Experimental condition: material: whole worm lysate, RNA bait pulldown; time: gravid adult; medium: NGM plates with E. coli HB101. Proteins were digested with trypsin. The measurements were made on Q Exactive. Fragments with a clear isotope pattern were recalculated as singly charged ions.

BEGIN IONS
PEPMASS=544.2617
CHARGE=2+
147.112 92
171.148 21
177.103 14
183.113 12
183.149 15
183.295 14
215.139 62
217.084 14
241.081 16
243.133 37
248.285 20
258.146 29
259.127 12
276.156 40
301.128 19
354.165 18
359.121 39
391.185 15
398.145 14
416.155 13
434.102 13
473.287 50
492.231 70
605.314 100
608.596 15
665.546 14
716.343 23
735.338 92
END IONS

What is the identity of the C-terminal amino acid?
Lysine, written K.

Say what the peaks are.
147.112 -> y1+, 215.139 -> LT internal, 217.084 -> TD internal, 241.081 -> b2+, 243.133 -> EL internal, 258.146 -> y2-H2O+, 259.127 -> y2-NH3+, 276.156 -> y2+, 354.165 -> b3+, 391.185 -> y3+, 492.231 -> y4+, 605.314 -> y5+, 716.343 -> y6-H2O+

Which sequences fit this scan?
(-17.03)-QELELTDEK, 0.99

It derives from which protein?
Brix domain-containing protein F44G4.1 (F44G4.1, P54073), residues 63 to 71.

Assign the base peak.
The peak at m/z 605.314 is the ion y5+, which here means the last 5 residues (LTDEK), charge 1+.